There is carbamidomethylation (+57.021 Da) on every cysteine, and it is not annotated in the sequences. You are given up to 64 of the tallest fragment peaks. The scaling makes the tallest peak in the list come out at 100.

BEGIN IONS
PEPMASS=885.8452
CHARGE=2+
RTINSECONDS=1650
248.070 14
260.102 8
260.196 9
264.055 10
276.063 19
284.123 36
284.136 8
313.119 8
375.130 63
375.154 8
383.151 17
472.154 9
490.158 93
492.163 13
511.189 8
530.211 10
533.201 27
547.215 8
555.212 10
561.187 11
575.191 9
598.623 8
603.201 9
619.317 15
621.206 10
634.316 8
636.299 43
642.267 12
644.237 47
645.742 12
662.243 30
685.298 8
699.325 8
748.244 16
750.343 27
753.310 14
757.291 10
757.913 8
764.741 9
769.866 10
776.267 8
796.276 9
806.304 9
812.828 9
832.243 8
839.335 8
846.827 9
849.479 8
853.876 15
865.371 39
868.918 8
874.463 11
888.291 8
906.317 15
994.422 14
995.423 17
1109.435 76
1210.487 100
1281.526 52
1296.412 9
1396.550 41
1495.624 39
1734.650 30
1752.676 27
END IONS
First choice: DCVDATDEDNCSEIK (prob. 0.99)
Calculated mass: 1769.6720 Da
Precursor mass error: +2.2 ppm
Matched intensity: 63%
Bonds covered: 10 of 14
Order not shown by the fragments: D1-C2, C11-E13, I14-K15
Fragment matches: 260.196 (y2); 636.299 (y5); 750.343 (y6); 865.371 (y7); 994.422 (y8); 1109.435 (y9); 1210.487 (y10); 1281.526 (y11); 1396.550 (y12); 1495.624 (y13); 276.063 (b2); 375.130 (b3); 490.158 (b4); 561.187 (b5); 662.243 (b6); 906.317 (b8); 472.154 (b4-H2O); 644.237 (b6-H2O); 888.291 (b8-H2O); 248.070 (a2); 533.201 (a5); 995.423 (y8+i)

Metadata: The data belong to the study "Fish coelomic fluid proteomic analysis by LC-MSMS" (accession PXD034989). Proteolytic enzyme: trypsin. Data acquired on timsTOF Pro.